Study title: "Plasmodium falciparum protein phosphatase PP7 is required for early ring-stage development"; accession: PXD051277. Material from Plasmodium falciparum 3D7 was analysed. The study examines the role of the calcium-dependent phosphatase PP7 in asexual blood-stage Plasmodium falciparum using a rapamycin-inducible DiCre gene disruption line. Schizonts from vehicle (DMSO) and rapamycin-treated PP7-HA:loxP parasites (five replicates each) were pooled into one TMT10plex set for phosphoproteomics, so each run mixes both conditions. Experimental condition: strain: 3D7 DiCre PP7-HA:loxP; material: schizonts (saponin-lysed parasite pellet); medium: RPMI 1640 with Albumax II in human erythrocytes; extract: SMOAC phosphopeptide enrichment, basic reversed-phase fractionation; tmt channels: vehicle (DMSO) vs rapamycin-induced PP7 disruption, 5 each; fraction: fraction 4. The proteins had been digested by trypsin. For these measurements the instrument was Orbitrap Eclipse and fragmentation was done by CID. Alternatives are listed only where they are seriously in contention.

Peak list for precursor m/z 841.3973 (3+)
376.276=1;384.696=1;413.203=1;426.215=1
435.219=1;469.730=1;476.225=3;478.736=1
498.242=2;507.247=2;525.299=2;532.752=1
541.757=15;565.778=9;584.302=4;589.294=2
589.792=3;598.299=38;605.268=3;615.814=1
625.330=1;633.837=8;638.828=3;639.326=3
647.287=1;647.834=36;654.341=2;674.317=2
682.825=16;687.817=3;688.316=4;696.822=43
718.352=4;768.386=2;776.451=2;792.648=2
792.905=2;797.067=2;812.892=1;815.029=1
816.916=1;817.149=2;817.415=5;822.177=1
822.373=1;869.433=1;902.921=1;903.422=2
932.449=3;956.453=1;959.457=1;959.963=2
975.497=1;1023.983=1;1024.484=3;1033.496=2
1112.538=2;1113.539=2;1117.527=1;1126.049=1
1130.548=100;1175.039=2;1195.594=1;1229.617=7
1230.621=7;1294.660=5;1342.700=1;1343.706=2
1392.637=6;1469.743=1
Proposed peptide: (+229.16)-ASHENTSGS(+79.97)LVPTDVLEWDR
Est. probability: 0.60
Next best: (+229.16)-ASHENTS(+79.97)GSLVPTDVLEWDR - 0.35
Protein: histone acetyltransferase (PF3D7_0416400, C0H4A7); Protein positions: 249-268; Organism: Plasmodium falciparum
Peaks accounted for, taking the likeliest candidate: y3 = 476.225 | y4 = 605.268 | y5 = 718.352 | y6 = 817.415 | y7 = 932.449 | y8 = 1033.496 | y9 = 1130.548 | y9^2 = 565.778 | y10 = 1229.617 | y11 = 1342.700 | b3 = 525.299 | b4 = 654.341 | b5 = 768.386 | b5^2 = 384.696 | b6 = 869.433 | b6^2 = 435.219 | b7^2 = 478.736 | b8^2 = 507.247 | b10^2 = 647.287 | b11 = 1392.637 | b11^2 = 696.822 | b15^2 = 902.921 | b16^2 = 959.457 | b17^2 = 1023.983 | y9-H2O = 1112.538 | b6-H2O^2 = 426.215 | b7-H2O^2 = 469.730 | b8-H2O^2 = 498.242 | b9-H3PO4^2 = 541.757 | b10-H3PO4 = 1195.594 | b10-H3PO4^2 = 598.299 | b11-H3PO4 = 1294.660 | b11-H3PO4^2 = 647.834 | b11-H2O^2 = 687.817 | b11-NH3^2 = 688.316 | int VPTD = 413.203 | b15^2 M+1 = 903.422 | b16^2 M+1 = 959.963 | b17^2 M+1 = 1024.484 | y9-H2O M+1 = 1113.539 | y10 M+1 = 1230.621 | y11 M+1 = 1343.706